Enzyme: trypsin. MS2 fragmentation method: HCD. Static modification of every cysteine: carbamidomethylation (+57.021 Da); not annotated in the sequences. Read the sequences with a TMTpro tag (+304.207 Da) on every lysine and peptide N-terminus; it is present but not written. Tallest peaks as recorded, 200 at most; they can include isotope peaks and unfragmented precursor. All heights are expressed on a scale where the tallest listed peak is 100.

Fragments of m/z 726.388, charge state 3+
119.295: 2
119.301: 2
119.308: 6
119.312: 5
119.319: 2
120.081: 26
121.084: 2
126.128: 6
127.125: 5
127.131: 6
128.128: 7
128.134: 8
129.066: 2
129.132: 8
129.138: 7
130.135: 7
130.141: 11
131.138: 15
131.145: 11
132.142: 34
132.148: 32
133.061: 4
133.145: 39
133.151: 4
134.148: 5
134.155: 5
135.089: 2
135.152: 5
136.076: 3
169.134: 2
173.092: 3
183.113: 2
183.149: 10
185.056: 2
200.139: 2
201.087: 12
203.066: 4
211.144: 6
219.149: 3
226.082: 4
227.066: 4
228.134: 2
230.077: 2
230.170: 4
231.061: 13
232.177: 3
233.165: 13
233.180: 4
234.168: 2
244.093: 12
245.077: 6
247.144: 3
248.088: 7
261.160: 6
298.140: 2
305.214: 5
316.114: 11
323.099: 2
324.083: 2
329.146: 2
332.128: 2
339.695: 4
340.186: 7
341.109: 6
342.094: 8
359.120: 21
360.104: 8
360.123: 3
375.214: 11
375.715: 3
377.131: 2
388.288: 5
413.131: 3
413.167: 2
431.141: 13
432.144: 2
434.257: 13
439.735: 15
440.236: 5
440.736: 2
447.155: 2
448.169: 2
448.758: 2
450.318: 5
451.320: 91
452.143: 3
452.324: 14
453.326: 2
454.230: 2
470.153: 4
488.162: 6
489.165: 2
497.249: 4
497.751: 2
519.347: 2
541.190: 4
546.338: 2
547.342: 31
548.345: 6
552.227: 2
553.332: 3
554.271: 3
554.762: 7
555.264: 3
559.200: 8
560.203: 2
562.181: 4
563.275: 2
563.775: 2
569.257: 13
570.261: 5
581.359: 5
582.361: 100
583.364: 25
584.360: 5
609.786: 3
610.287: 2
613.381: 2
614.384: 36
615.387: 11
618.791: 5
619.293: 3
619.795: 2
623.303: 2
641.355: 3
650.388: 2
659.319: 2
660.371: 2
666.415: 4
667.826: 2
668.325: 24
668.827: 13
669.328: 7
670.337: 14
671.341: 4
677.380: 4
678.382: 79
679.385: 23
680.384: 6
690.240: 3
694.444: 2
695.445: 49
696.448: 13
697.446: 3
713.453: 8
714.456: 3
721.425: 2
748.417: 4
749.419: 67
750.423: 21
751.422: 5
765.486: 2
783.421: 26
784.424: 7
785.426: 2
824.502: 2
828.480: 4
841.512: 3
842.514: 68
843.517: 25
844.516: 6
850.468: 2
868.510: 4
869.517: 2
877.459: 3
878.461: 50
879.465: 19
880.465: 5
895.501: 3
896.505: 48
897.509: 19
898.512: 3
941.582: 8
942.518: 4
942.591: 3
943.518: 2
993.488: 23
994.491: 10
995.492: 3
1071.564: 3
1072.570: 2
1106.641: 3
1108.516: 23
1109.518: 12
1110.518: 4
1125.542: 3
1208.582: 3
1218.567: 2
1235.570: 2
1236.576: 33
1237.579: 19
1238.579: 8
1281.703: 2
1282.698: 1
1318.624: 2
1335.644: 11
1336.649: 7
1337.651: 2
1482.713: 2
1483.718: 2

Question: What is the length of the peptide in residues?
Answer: The peptide has 13 residues.

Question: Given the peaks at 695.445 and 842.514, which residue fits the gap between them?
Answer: The gap is 147.069, which matches phenylalanine (F), residue mass 147.068.

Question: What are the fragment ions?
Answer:
451.320,y1 +K
582.361,y2 +M
695.445,y3 +L
842.514,y4 +F
941.582,y5 +V
434.257,b1 +E
547.342,b2 +I
678.382,b3 +M
749.419,b4 +A
878.461,b5 +E
993.488,b6 +D
1108.516,b7 +D
1236.576,b8 +Q
1335.644,b9 +V
1482.713,b10 +F
824.502,y4-H2O
660.371,b3-H2O
1218.567,b8-H2O
1318.624,b9-NH3
519.347,a2
650.388,a3
721.425,a4
850.468,a5
1208.582,a8
173.092,internal-AE-CO
200.139,internal-QV-CO
201.087,internal-AE
203.066,internal-DD-CO
219.149,internal-VF-CO
227.066,internal-ED-H2O
228.134,internal-QV
231.061,internal-DD
233.165,internal-FL-CO
244.093,internal-DQ
245.077,internal-ED
247.144,internal-VF
261.160,internal-FL
316.114,internal-AED
332.128,internal-MAE
342.094,internal-EDD-H2O
359.120,internal-DDQ
360.104,internal-EDD
431.141,internal-AEDD
447.155,internal-MAED
488.162,internal-EDDQ
120.081,F immonium
305.214,tag ion
126.128,tag reporter
127.125,tag reporter
127.131,tag reporter
128.128,tag reporter
128.134,tag reporter
129.132,tag reporter
129.138,tag reporter
130.135,tag reporter
130.141,tag reporter
131.138,tag reporter
131.145,tag reporter
132.142,tag reporter
132.148,tag reporter
133.145,tag reporter
133.151,tag reporter
134.148,tag reporter
134.155,tag reporter
135.152,tag reporter
121.084,F immonium isotope
234.168,internal-FL-CO isotope
360.123,internal-DDQ isotope
432.144,internal-AEDD isotope
452.324,y1 isotope
453.326,y1 2nd isotope
489.165,internal-EDDQ isotope
548.345,b2 isotope
583.364,y2 isotope
679.385,b3 isotope
680.384,b3 2nd isotope
696.448,y3 isotope
697.446,y3 2nd isotope
750.423,b4 isotope
751.422,b4 2nd isotope
843.517,y4 isotope
844.516,y4 2nd isotope
879.465,b5 isotope
880.465,b5 2nd isotope
942.591,y5 isotope
994.491,b6 isotope
995.492,b6 2nd isotope
1109.518,b7 isotope
1110.518,b7 2nd isotope
1237.579,b8 isotope
1238.579,b8 2nd isotope
1336.649,b9 isotope
1337.651,b9 2nd isotope
1483.718,b10 isotope

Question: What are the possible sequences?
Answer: {"EIMAEDDQVFLMK": "very strong"}

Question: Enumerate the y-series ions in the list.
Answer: y1, y2, y3, y4 and y5.

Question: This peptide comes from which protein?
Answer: Cytoplasmic dynein 1 light intermediate chain 1 (Dync1li1, Q8R1Q8), residues 366 to 378.

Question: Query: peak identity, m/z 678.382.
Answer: The ion at m/z 678.382 is b3, corresponding to the first 3 residues (EIM), charge 1+.

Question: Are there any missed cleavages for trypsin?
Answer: None were missed.